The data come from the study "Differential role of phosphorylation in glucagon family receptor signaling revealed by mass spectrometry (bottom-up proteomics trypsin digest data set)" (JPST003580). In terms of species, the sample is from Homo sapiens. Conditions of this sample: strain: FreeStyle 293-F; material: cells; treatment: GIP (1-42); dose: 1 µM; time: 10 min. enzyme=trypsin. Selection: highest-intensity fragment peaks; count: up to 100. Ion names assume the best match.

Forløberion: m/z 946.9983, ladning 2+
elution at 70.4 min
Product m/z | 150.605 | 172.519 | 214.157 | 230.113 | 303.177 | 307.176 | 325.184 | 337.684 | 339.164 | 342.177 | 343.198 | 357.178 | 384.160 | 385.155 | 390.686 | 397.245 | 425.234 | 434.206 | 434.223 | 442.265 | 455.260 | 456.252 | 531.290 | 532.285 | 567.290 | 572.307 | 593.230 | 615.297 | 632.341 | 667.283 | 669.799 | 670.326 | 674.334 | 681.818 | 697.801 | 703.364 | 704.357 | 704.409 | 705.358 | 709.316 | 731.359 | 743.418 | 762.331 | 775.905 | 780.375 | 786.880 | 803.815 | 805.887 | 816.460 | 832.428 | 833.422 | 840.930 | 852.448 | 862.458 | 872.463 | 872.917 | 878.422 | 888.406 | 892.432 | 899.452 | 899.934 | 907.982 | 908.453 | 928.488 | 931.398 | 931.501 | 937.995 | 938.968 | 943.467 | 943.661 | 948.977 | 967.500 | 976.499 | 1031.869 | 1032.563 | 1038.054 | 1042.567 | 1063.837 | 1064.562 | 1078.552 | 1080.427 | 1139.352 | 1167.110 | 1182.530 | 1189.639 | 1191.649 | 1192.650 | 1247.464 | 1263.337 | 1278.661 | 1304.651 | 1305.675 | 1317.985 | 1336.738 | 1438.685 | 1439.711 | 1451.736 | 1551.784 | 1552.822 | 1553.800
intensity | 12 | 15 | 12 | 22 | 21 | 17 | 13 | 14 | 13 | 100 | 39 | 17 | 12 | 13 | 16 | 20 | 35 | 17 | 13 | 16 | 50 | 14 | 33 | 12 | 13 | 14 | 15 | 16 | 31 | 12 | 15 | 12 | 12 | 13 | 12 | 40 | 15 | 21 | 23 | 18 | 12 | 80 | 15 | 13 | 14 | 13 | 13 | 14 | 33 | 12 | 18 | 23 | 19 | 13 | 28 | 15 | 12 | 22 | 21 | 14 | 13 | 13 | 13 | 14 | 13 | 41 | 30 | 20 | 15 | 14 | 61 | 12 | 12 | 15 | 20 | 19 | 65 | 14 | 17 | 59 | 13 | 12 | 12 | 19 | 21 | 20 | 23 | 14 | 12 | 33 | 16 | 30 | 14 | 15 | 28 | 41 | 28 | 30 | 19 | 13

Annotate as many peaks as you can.
y2 at 303.18, y3 at 434.22, y6 at 743.42, y7 at 872.46, y9 at 1042.57, y10 at 1189.64, y11 at 1304.65, y12 at 1451.74, y13^2+ at 775.91, b2 at 230.11, b3 at 343.20, b4 at 442.27, b6 at 704.36, b8 at 908.45, b3-H2O at 325.18, b4-NH3 at 425.23, b5-NH3 at 572.31, b7-H2O at 833.42, precursor-H2O^2+ at 938.00

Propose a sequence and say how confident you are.
QTIVFDFGLEPVLMQR
Conf.: 0.99
Looks chimeric with: NVQIC(cam)SIFDIATELNR [z=2] - b3 at 342.18, b4 at 455.26, y4 at 531.29, y7 at 816.46, y9 at 1078.55, y11 at 1278.66, y13 at 1551.78